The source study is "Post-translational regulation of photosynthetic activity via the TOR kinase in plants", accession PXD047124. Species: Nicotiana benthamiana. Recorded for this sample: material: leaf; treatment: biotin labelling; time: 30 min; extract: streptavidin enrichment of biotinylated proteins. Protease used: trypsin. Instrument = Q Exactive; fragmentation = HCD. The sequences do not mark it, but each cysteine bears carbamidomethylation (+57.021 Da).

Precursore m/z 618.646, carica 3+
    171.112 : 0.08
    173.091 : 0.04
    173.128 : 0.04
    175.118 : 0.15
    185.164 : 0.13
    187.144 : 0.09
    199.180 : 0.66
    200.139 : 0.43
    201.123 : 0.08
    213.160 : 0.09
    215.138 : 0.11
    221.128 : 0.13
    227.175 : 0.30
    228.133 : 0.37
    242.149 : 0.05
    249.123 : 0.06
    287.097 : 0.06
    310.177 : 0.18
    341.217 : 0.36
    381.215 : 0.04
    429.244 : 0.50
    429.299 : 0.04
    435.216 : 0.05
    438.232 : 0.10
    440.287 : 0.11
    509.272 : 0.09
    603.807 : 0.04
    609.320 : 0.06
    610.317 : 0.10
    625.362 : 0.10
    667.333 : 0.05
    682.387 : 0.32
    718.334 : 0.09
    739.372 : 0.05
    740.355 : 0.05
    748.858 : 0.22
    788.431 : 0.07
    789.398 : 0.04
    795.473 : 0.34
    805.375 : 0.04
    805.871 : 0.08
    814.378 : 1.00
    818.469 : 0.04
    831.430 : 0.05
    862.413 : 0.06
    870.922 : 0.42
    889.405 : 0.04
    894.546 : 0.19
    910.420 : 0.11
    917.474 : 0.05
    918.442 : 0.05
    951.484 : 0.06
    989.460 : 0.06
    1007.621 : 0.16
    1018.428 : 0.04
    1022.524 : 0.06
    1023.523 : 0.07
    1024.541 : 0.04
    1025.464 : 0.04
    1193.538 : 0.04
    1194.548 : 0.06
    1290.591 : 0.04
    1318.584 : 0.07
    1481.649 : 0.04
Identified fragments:
mz,ion
173.091,int(TA)
199.180,a2
227.175,b2
287.097,int(DGN)
310.177,y2
381.215,y3
435.216,int(MFR)
438.232,y4
509.272,y5
610.317,y6
739.372,y7
740.355,y14-NH3++
748.858,y14++
805.375,y15-H2O++
805.871,y15-NH3++
814.378,y15++
862.413,y16-NH3++
870.922,y16++
910.420,y9
1025.464,y10
1193.538,y12
1194.548,y12 isotope
Possible peptides:
#1 ILMFRPADGNETAGAYK (confident)
PTMs: none
Formula: C82H128N22O25S
Backbone bonds with an ion: 12 of 16
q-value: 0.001
Termini: one end was not made by the enzyme
Order not shown by the fragments: F4-R5, P6-A7, G9-N10, Y16-K17